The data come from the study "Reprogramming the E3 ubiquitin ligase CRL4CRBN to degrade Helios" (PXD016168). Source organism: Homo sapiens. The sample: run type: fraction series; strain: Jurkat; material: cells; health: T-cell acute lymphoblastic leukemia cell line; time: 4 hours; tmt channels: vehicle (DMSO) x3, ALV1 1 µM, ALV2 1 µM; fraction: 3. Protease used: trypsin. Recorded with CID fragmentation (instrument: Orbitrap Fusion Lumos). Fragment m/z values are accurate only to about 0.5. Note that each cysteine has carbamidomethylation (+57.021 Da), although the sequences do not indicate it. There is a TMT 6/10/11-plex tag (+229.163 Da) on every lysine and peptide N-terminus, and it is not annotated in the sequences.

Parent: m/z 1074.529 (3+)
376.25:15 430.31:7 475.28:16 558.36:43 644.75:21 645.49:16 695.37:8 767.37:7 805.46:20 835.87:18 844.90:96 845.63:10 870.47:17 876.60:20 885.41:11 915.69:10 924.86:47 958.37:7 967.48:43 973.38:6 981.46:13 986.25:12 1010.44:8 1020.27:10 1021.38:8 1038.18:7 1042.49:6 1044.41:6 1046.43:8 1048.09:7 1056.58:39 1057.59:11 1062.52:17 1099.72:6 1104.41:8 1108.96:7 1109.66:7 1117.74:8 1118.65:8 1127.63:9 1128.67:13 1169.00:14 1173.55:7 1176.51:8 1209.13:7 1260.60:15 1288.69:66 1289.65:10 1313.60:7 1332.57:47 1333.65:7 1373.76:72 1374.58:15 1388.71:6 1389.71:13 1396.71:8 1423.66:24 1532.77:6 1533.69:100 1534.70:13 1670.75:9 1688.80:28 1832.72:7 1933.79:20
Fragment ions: 376.25 = y1 | 430.31 = b2 | 475.28 = y2 | 558.36 = b3 | 644.75 = y10^2 | 645.49 = y4 | 695.37 = y11^2 | 767.37 = b11^2 | 805.46 = y5 | 835.87 = y14-H2O^2 | 844.90 = y14^2 | 870.47 = b6 | 876.60 = y6 | 924.86 = y15^2 | 958.37 = b15-H2O^2 | 967.48 = b15^2 | 981.46 = y16^2 | 1046.43 = y17-NH3^2 or y17-H2O^2 | 1056.58 = b7 | 1057.59 = b7+i | 1062.52 = y8 | 1108.96 = b18^2 | 1176.51 = y19^2 | 1209.13 = b20^2 | 1260.60 = b9 | 1288.69 = y10 | 1289.65 = y10+i | 1332.57 = y22^2 | 1373.76 = b10 | 1374.58 = b10+i | 1389.71 = y11 | 1396.71 = y23^2 | 1423.66 = b24^2 | 1533.69 = b11 | 1534.70 = b11+i | 1688.80 = y14 | 1832.72 = b14 | 1933.79 = b15
Ranking:
* SLQPSQWGM[Oxidation]LCPSDTPEGEACGLVK (prob. 99%)
Calculated mass: 3220.5609 Da; Backbone bonds with an ion: 16 of 24; Organism: Homo sapiens; Order not fixed by the main ion series: S1-L2, P4-Q6, G8-M9, P12-D14, P16-E17, G22-L23